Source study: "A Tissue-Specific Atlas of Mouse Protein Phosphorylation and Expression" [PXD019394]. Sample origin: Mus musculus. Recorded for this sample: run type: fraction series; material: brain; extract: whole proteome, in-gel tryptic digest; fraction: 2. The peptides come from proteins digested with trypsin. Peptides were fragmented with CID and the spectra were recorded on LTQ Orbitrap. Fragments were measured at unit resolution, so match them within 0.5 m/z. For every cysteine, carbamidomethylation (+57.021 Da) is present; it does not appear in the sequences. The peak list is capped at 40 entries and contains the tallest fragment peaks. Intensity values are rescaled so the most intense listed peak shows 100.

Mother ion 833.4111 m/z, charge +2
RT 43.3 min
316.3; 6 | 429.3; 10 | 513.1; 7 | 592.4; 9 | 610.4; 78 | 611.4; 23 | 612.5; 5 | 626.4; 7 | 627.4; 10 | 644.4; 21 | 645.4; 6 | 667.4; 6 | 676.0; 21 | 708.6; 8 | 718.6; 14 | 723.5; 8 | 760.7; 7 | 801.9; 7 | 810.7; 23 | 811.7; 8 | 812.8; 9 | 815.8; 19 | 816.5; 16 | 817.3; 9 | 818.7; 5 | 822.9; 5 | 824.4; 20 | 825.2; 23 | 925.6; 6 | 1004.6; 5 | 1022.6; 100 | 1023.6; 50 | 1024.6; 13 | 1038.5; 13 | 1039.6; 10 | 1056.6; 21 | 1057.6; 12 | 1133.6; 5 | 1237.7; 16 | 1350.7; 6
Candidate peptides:
1. WELSQPDSIPQHTK, probability 99%
Mods: none
Elemental formula: C74H112N20O24
Monoisotopic mass: 1664.8158 Da
Precursor mass error: -4.9 ppm
Explained intensity: 73%
Cleavages seen: 5 of 13
Protein: Neurofibromin (Nf1, Q04690)
Protein positions: 1833-1846
Observed mass: 1664.808 Da
Ion assignments:
b(2) 316.3
b(3) 429.3
y(5)-H2O 592.4
y(5) 610.4
y(5) M+1 611.4
b(5)-H2O 626.4
b(5)-NH3 627.4
b(5) 644.4
b(5) M+1 645.4
y(12)++ 676.0
y(7) 810.7
y(7) M+1 811.7
parent-H2O++ 824.4
y(9)-H2O 1004.6
y(9) 1022.6
y(9) M+1 1023.6
b(9)-H2O 1038.5
b(9) 1056.6
b(9) M+1 1057.6
y(10)-NH3 1133.6
y(11) 1237.7
y(12) 1350.7